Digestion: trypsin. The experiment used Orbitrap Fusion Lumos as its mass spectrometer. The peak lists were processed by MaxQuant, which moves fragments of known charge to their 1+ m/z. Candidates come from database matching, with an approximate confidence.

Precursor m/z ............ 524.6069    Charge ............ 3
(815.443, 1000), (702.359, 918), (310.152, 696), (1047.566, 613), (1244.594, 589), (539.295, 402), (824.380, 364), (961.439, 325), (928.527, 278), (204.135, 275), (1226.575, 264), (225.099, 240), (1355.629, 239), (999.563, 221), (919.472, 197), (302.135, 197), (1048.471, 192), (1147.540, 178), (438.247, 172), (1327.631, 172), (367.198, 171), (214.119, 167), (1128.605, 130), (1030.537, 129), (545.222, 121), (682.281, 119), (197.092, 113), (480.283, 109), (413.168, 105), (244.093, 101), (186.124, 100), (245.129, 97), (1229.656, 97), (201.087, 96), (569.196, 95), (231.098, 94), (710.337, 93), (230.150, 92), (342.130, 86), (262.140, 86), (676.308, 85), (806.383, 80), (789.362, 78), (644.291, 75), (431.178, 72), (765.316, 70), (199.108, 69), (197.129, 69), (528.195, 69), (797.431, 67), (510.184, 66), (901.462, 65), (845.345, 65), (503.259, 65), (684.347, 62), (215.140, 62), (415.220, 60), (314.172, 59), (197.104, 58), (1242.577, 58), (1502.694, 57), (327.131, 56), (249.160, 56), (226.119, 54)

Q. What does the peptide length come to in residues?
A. The peptide is 14 residues long.

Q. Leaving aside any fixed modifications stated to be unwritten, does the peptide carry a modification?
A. Modifications to report: none.

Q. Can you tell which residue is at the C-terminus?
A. Histidine, H.

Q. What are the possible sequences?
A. VNETEAILYTKPGH
Confidence: secure, 99%

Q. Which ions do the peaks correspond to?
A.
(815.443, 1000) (y7), (702.359, 918) (y6), (310.152, 696) (y3), (1047.566, 613) (?), (1244.594, 589) (?), (539.295, 402) (y5), (824.380, 364) (?), (961.439, 325) (?), (928.527, 278) (y8), (204.135, 275) (?), (1226.575, 264) (?), (225.099, 240) (?), (1355.629, 239) (?), (999.563, 221) (y9), (919.472, 197) (?), (302.135, 197) (internal TEA), (1048.471, 192) (?), (1147.540, 178) (?), (438.247, 172) (y4), (1327.631, 172) (?), (367.198, 171) (?), (214.119, 167) (b2), (1128.605, 130) (y10), (1030.537, 129) (?), (545.222, 121) (?), (682.281, 119) (?), (197.092, 113) (b2-17), (480.283, 109) (?), (413.168, 105) (?), (244.093, 101) (?), (186.124, 100) (a2), (245.129, 97) (?), (1229.656, 97) (y11), (201.087, 96) (?), (569.196, 95) (?), (231.098, 94) (?), (710.337, 93) (?), (230.150, 92) (?), (342.130, 86) (?), (262.140, 86) (?), (676.308, 85) (?), (806.383, 80) (?), (789.362, 78) (?), (644.291, 75) (b6), (431.178, 72) (internal ETEA), (765.316, 70) (?), (199.108, 69) (?), (197.129, 69) (?), (528.195, 69) (?), (797.431, 67) (y7-18), (510.184, 66) (?), (901.462, 65) (?), (845.345, 65) (?), (503.259, 65) (?), (684.347, 62) (y6-18), (215.140, 62) (?), (415.220, 60) (internal TEAI), (314.172, 59) (internal EAI), (197.104, 58) (?), (1242.577, 58) (?), (1502.694, 57) (?), (327.131, 56) (?), (249.160, 56) (?), (226.119, 54) (?)

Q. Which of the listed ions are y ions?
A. y3, y4, y5, y6, y7, y8, y9, y10 and y11.